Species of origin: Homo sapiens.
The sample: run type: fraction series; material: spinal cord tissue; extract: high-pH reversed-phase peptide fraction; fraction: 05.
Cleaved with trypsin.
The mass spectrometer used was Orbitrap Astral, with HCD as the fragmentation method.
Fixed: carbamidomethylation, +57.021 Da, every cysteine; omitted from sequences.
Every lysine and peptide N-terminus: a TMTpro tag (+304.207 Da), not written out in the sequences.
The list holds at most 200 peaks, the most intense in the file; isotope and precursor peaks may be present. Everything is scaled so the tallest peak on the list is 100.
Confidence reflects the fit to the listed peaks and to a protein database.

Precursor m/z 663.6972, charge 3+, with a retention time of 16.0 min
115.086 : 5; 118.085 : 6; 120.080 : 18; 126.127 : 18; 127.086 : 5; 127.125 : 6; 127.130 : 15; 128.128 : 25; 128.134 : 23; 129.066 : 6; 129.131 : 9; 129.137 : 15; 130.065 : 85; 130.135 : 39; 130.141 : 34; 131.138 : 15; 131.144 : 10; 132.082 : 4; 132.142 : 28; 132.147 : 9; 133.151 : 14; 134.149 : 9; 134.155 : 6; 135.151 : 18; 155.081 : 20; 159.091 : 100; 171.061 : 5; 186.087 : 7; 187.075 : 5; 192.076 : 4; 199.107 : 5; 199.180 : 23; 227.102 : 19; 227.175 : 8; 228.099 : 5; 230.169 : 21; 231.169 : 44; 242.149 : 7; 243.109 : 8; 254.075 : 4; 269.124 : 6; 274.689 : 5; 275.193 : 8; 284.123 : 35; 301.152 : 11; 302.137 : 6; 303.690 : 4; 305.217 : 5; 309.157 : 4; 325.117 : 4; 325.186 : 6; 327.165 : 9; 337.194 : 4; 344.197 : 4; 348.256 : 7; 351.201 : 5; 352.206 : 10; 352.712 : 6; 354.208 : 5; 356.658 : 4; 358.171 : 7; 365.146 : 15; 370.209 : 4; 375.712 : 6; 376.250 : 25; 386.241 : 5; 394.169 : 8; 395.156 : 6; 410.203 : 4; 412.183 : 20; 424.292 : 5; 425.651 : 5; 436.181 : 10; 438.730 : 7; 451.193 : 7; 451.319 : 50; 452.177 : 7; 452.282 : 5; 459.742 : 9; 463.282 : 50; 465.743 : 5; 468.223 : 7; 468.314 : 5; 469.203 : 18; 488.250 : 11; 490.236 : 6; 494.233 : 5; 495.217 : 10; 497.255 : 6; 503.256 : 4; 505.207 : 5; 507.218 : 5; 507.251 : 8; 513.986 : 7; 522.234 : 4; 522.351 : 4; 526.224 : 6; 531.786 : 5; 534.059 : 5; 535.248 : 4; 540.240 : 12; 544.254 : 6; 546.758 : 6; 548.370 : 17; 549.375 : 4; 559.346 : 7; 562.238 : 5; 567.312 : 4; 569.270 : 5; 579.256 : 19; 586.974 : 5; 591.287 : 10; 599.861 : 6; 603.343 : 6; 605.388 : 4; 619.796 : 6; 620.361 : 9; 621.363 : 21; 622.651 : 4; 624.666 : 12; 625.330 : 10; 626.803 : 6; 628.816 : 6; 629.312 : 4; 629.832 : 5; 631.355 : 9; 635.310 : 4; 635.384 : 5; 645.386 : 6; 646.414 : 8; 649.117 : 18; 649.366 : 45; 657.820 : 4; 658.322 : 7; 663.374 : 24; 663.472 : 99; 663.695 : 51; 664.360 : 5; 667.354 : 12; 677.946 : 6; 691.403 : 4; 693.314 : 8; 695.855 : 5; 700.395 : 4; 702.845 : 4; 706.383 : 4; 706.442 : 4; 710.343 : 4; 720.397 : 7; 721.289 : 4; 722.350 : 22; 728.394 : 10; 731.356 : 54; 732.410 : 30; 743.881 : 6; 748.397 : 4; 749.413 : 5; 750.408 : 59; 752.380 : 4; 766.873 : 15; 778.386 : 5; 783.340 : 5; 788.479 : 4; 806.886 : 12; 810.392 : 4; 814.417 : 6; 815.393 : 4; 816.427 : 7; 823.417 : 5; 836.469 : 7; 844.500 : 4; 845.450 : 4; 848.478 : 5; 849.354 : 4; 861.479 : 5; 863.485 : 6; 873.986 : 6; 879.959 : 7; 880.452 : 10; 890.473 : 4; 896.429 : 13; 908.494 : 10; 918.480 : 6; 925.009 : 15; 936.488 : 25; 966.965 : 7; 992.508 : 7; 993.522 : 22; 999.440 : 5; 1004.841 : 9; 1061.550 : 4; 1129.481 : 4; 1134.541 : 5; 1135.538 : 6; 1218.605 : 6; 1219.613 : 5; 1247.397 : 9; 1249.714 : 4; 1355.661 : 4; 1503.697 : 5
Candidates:
1. ASWTWGPEGQGAILLV | 99%
Modifications: only the fixed ones
Chemical formula: C87[13C]7H142N20[15N]2O25
Theoretical neutral mass: 1988.0692 Da
Precursor error: +0.3 ppm
Explained intensity: 37%
Source protein: Protein-arginine deiminase type-2 (PADI2, Q9Y2J8)
Peptide ends: one end was not made by the enzyme
Interpreted peaks: 118.085 y1+, 231.169 y2+, 376.250 b1+, 463.282 b2+, 649.366 b3+, 750.408 b4+, 936.488 b5+, 631.355 b3-H2O+, 918.480 b5-H2O+, 348.256 a1+, 621.363 a3+, 908.494 a5+, 663.695 precursor+++, 242.149 int. GAI, 243.109 int. GQG, 284.123 int. GPE, 370.209 int. QGAI, 412.183 int. PEGQ, 469.203 int. PEGQG, 540.240 int. PEGQGA, 159.091 imm. W, 126.127 reporter, 127.125 reporter, 127.130 reporter, 128.128 reporter, 128.134 reporter, 129.131 reporter, 129.137 reporter, 130.135 reporter, 130.141 reporter, 131.138 reporter, 131.144 reporter, 132.142 reporter, 132.147 reporter, 133.151 reporter, 134.149 reporter, 134.155 reporter, 135.151 reporter